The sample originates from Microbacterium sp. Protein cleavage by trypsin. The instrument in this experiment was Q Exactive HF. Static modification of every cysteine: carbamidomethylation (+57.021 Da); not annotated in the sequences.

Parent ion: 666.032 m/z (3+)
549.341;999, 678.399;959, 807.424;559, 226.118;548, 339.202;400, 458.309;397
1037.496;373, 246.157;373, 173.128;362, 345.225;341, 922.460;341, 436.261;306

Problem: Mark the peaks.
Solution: 246.157 [y2+], 345.225 [y3+], 458.309 [y4+], 678.399 [y6+], 807.424 [y7+], 922.460 [y8+], 1037.496 [y9+], 436.261 [b4+], 549.341 [b5+], 226.118 [internal PQ], 339.202 [internal LPQ]

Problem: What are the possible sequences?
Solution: PLPQLPITVDDEGYLVAR - 99%

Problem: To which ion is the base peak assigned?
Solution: What appears at m/z 549.341 is b5+, namely the first 5 residues (PLPQL), charge 1+.

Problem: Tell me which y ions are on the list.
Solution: y2, y3, y4, y6, y7, y8 and y9.

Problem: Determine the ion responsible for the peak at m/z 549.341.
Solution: Peak at m/z 549.341, assigned b5+: the first 5 residues (PLPQL), charge 1+.